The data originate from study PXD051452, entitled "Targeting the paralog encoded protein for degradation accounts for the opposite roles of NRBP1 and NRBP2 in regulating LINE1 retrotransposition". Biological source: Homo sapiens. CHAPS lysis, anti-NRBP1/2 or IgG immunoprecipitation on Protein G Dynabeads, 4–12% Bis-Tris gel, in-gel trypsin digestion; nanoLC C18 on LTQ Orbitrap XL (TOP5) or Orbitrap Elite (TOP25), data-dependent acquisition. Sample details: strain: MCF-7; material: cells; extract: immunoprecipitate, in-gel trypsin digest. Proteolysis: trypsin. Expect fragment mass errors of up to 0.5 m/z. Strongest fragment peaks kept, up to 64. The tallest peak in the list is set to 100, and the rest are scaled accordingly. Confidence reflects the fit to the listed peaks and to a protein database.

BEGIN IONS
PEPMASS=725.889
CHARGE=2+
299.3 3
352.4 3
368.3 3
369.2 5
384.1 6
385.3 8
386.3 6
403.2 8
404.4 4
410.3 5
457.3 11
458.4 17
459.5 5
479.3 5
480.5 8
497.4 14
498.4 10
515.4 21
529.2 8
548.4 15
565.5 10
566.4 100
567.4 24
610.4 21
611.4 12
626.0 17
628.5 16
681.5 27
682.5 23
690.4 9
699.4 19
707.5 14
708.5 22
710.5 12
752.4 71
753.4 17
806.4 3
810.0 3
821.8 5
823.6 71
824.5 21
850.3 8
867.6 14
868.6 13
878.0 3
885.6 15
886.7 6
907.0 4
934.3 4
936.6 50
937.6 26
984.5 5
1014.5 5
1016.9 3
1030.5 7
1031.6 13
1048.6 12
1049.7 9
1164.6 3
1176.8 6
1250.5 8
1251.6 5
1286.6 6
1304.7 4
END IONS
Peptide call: (+26.02)-FNQLVEQYKQK (likely, 75%)
Measured neutral mass: 1449.763 Da
Labelled peaks: 385.3 [y3-H2O] | 403.2 [y3] | 529.2 [b4] | 548.4 [y4-H2O] | 566.4 [y4] | 567.4 [y4 13C] | 610.4 [b5-H2O] | 628.5 [b5] | 806.4 [y6-NH3] | 823.6 [y6] | 824.5 [y6 13C] | 867.6 [b7-H2O] | 885.6 [b7] | 886.7 [b7 13C] | 1030.5 [b8-H2O] | 1031.6 [b8-NH3] | 1048.6 [b8] | 1049.7 [b8 13C] | 1176.8 [b9] | 1286.6 [b10-H2O] | 1304.7 [b10]